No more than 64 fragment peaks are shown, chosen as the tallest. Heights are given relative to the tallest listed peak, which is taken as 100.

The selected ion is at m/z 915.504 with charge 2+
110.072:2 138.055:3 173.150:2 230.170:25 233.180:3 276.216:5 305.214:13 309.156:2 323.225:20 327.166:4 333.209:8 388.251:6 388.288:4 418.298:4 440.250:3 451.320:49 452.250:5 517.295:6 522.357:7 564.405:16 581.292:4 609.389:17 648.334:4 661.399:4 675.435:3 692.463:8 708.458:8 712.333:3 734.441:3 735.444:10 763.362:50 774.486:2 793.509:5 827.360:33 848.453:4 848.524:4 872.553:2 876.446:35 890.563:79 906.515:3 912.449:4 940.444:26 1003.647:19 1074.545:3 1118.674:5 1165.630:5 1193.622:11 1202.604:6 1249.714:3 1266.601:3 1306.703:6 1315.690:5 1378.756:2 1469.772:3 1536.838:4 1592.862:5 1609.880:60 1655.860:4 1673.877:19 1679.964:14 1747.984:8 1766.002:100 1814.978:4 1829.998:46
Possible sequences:
#1 (tmtpro)-M(ox)EMDIPTQIK(tmtpro) (firm)
Molecular formula: C67[13C]14H138N14[15N]4O24S2 | Theoretical neutral mass: 1828.9924 Da | Intensity explained: 53% | Bond coverage: 9 of 9 | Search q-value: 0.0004 | Source protein: Titin (TTN, A0A9F5I8Y1) | Residues: 786-795 | Order not fixed by the main ion series: none
Labelled peaks: {"y1 +K(tmtpro)": 451.32, "y2 +I": 564.41, "y3 +Q": 692.46, "y4 +T": 793.51, "y5 +P": 890.56, "y6 +I": 1003.65, "y7 +D": 1118.67, "y8 +M": 1249.71, "y9 +E": 1378.76, "b1 +(tmtpro)-M(ox)": 452.25, "b2 +E": 581.29, "b3 +M": 712.33, "b4 +D": 827.36, "b5 +I": 940.44, "b8 +PTQ": 1266.60, "y3-NH3": 675.44, "y5-H2O": 872.55, "b2-CH4SO": 517.30, "b3-CH4SO": 648.33, "b4-CH4SO": 763.36, "b5-CH4SO": 876.45, "b7-CH4SO": 1074.55, "b8-CH4SO": 1202.60, "b9-CH4SO": 1315.69, "a5": 912.45, "parent": 1830.00, "internal-PTQ-H2O": 309.16, "internal-PTQ": 327.17, "internal-IPTQ": 440.25, "intact tag": 305.21}

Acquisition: Sample origin: Python bivittatus. Experimental condition: material: heart ventricle tissue; mixed: pooled feeding timepoints (TMT multiplex). The proteins underwent trypsin digestion. The mass spectrometer was Q Exactive HF-X. Multiply charged fragments may be listed at their singly charged m/z, since the data were charge-deconvoluted.